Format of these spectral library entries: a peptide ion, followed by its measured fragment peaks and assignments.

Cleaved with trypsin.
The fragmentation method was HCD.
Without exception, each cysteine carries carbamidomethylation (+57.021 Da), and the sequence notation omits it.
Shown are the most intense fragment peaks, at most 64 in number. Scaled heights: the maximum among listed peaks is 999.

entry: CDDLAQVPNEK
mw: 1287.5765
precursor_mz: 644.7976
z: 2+
m_z: [101.071, 102.055, 120.081, 129.066, 129.103, 130.086, 133.043, 136.076, 141.066, 143.118, 147.113, 158.093, 159.077, 159.092, 169.061, 169.097, 171.113, 173.129, 175.119, 186.087, 187.071, 200.103, 201.123, 212.103, 214.119, 215.140, 228.135, 230.058, 230.078, 243.134, 248.160, 255.109, 256.093, 273.119, 276.065, 288.203, 299.138, 300.156, 303.177, 303.424, 327.130, 341.145, 347.229, 391.092, 418.203, 476.181, 487.252, 581.338, 586.322, 627.278, 654.351, 659.353, 758.415, 759.419, 785.416, 787.396, 817.408, 918.462, 946.450, 1003.495, 1017.503, 1046.543, 1087.498, 1104.529]
RelativeIntensity: [72, 105, 90, 69, 192, 93, 145, 204, 124, 93, 185, 114, 83, 65, 112, 68, 109, 384, 362, 289, 73, 98, 184, 78, 128, 195, 75, 65, 69, 115, 122, 139, 67, 94, 151, 95, 118, 79, 999, 105, 71, 93, 66, 453, 88, 68, 683, 79, 109, 95, 141, 135, 67, 71, 182, 236, 185, 92, 206, 66, 155, 89, 88, 146]
ion: ["immonium Q", "immonium E", null, null, "y1-18", "y1-17", "a1", null, null, null, "y1", null, null, null, null, null, null, null, null, null, null, null, null, null, null, null, null, null, null, null, null, null, null, null, "b2", null, null, "int DLA", null, null, null, "int PNE", null, "b3", null, null, "y4", null, "y5", null, null, null, null, null, "y7", null, null, null, null, null, null, null, null, null]
Confidence: 0.99